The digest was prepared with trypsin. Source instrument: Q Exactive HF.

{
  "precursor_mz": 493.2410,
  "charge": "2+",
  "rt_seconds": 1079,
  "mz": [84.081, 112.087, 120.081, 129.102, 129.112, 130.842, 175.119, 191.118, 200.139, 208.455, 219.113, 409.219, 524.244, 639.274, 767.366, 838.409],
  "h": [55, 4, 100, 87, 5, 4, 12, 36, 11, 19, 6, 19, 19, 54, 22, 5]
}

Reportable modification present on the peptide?
No, none to report.

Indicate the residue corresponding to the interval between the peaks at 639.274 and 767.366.
Here the gap is 128.092, a match for lysine (K) with its residue mass of 128.095.

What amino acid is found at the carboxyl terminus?
R, that is, arginine.

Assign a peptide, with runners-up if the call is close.
1. FAKDDFSR (99%)

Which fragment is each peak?
120.08 immonium F | 84.08 immonium K-NH3 | 639.27 y5 | 191.12 a2 | 767.37 y6 | 524.24 y4 | 409.22 y3 | 175.12 y1 | 200.14 internal AK | 219.11 b2 | 838.41 y7 | 129.11 immonium R | 112.09 immonium R-NH3

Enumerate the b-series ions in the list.
b2.

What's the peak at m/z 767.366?
It is y6 at m/z 767.366: the last 6 residues (KDDFSR), charge 1+.